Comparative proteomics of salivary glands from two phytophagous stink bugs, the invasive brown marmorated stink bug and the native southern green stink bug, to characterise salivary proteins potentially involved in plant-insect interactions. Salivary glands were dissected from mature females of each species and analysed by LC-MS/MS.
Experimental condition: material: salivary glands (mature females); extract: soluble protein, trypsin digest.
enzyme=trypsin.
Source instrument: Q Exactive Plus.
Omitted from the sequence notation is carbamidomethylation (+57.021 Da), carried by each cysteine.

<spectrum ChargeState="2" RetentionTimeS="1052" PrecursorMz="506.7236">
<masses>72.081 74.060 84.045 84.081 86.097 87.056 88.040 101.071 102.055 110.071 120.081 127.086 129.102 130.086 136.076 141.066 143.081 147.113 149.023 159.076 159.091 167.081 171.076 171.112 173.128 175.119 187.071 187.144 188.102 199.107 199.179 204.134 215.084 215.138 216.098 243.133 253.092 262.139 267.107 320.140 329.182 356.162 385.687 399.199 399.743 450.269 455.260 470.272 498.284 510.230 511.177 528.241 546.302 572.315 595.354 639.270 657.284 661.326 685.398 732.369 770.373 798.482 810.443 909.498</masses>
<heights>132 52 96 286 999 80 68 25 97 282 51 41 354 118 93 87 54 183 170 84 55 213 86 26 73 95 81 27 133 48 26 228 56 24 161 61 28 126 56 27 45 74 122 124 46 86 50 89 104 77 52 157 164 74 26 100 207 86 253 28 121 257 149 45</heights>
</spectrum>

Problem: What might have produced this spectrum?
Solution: (-17.03)-QMLEEHDK
Match confidence: secure

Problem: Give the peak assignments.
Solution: {"84.045": "a1", "84.081": "imm(K-NH3)", "86.097": "imm(L/I)", "88.040": "imm(D)", "101.071": "imm(Q)", "102.055": "imm(E)", "110.071": "imm(H)", "129.102": "y1-H2O", "130.086": "y1-NH3", "147.113": "y1", "215.084": "a2", "262.139": "y2", "320.140": "y5-H2O 2+", "356.162": "b3", "385.687": "y6 2+", "399.199": "y3", "510.230": "y4-H2O", "511.177": "int. EEHD", "528.241": "y4", "639.270": "y5-H2O", "657.284": "y5", "770.373": "y6"}

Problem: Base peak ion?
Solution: The ion imm(L/I) accounts for m/z 86.097: the immonium ion of leucine or isoleucine.